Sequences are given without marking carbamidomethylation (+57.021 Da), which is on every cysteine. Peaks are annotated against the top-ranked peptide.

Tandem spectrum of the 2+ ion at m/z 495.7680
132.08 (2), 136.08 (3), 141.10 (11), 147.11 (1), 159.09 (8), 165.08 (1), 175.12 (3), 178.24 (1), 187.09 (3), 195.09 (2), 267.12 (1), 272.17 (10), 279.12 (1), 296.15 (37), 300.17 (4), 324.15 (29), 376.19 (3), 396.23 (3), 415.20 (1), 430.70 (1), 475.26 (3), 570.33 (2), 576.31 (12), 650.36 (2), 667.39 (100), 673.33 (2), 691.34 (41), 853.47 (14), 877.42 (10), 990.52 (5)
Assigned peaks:
175.12,y1
272.17,y2
570.33,y5
667.39,y6
853.47,y7
324.15,b2
296.15,b5++
650.36,y6-NH3
990.52,precursor
396.23,internal-PGLQ
159.09,W immonium
Best candidate: HWPGLQPR
How sure: very strong, 99%
Other candidates: none in contention
Modified residues: none
Formula: C46H67N15O10
Precursor mass error: +1.9 ppm
Share of listed intensity explained: 67%
Bonds covered: 6 of 7
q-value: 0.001
Species: Trichoplusia ni
Measured neutral mass: 989.521 Da

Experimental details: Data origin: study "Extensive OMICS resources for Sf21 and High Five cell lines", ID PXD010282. Species listed for the study: Spodoptera frugiperda and Trichoplusia ni. Conditions of this sample: strain: High Five; material: cells; extract: tryptic peptides, high pH reversed-phase prefractionated; method: MaxQuant Andromeda peak list, HCD FTMS. Protein digestion was performed with trypsin. Where isotope peaks gave a fragment's charge, it was converted to its singly charged m/z.